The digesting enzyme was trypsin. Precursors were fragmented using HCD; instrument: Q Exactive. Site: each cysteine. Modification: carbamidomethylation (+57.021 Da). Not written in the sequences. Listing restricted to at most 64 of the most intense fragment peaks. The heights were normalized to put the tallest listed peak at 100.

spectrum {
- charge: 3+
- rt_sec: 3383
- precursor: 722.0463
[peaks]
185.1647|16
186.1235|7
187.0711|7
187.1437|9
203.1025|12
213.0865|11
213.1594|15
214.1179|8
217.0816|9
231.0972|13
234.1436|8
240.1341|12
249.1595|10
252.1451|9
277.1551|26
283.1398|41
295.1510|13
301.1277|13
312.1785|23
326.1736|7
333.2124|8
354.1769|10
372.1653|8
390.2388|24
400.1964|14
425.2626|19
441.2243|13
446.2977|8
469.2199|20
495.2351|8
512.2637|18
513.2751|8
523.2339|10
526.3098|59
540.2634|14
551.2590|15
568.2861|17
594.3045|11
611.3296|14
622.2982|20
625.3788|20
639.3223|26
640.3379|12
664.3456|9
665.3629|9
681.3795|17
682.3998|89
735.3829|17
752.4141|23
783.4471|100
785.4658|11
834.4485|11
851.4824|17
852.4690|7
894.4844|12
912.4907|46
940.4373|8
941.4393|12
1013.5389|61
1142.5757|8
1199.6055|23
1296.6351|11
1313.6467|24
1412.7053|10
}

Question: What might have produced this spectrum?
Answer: APANWVLVNGETETGVTLHR, probability 0.99

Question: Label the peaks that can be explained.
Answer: 185.16 (int. VL-28), 186.12 (int. VN-28), 187.07 (int. GE), 203.10 (int. ET-28), 213.09 (int. ET-18), 213.16 (int. VL), 214.12 (int. VN), 231.10 (int. ET), 240.13 (b3), 283.14 (int. PAN), 295.15 (y2-17), 301.13 (int. NW), 312.18 (y2), 354.18 (b4), 372.17 (int. ANW), 400.20 (int. NWV), 425.26 (y3), 469.22 (int. PANW), 512.26 (a5), 523.23 (b5-17), 526.31 (y4), 540.26 (b5), 568.29 (int. PANWV), 611.33 (a6), 622.30 (b6-17), 625.38 (y5), 639.32 (b6), 682.40 (y6), 735.38 (b7-17), 752.41 (b7), 783.45 (y7), 834.45 (b8-17), 851.48 (b8), 894.48 (y8-18), 912.49 (y8), 1013.54 (y9), 1142.58 (y10), 1199.61 (y11), 1313.65 (y12), 1412.71 (y13)

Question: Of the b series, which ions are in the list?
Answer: b3, b4, b5, b6, b7 and b8.